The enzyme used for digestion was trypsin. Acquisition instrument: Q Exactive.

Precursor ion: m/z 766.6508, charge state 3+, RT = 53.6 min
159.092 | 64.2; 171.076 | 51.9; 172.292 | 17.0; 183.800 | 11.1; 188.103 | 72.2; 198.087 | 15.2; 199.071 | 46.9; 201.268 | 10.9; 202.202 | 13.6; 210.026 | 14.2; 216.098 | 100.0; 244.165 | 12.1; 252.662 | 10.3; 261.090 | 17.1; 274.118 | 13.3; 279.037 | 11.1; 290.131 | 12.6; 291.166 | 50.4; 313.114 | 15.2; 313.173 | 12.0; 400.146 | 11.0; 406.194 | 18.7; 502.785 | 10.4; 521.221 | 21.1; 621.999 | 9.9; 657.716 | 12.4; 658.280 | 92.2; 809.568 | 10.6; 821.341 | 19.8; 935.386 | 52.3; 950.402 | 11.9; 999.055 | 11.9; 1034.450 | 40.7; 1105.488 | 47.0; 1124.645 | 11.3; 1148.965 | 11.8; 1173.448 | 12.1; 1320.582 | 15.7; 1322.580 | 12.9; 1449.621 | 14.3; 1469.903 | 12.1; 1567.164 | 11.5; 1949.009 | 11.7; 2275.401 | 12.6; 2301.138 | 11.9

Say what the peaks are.
- immonium W, 159.092
- a2, 188.103
- b2-18, 198.087
- b2-17, 199.071
- b2, 216.098
- internal ME, 261.090
- internal SW, 274.118
- y3, 291.166
- b3-18, 313.114
- y4, 406.194
- y5, 521.221
- y6, 658.280
- y7, 821.341
- y8, 935.386
- y9, 1034.450
- y10, 1105.488
- y12, 1320.582
- y13, 1449.621

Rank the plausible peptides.
1. NTDNSWMESQAVNYHDDSGK (confidence 0.99)